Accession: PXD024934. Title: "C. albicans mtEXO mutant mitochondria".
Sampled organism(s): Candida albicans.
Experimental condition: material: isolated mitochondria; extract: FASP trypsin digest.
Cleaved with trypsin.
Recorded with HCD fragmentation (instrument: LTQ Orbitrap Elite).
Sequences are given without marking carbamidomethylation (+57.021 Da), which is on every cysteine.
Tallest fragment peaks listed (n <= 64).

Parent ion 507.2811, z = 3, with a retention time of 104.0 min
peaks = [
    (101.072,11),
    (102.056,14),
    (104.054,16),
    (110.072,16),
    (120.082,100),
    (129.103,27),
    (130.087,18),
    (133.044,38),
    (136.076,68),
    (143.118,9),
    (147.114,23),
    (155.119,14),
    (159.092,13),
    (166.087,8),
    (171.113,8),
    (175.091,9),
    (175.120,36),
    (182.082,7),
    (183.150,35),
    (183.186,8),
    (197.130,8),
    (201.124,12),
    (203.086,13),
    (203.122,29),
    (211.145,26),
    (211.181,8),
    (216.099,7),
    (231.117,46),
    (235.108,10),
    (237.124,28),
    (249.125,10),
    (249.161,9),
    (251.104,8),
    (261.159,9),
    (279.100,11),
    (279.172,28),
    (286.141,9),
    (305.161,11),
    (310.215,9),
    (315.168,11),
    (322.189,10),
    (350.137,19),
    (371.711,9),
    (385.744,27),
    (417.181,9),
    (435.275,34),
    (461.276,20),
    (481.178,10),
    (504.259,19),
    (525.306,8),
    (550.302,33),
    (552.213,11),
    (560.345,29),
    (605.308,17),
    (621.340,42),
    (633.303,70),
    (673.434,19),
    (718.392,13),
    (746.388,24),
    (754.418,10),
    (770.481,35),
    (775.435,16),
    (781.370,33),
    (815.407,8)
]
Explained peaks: {"y1+": 147.114, "y4+": 461.276, "y5+": 560.345, "y6+": 673.434, "y7+": 770.481, "y7++": 385.744, "y8++": 435.275, "b2+": 203.086, "b4+": 417.181, "y1-H2O+": 129.103, "y1-NH3+": 130.087, "a2+": 175.091, "int AVD": 286.141, "int VPL": 310.215, "int VTN": 315.168, "int DYA": 350.137, "int PLVTN": 525.306, "immonium M": 104.054, "immonium Y": 136.076}
Top candidate: MAVDYAVPLVTNVK - very strong, 99%
PTMs: none
Share of listed intensity explained: 31%
Backbone bonds with an ion: 8 of 13
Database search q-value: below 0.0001
Protein match: Pyrimidine-specific carbamoyl phosphate synthase-aspartate carbamoyl transferase (URA2, A0A1D8PTD1)
Protein positions: 1467-1480
Species: Candida albicans
Stretches of unproven order: M1-A2, V3-D4, Y5-A6, T11-V13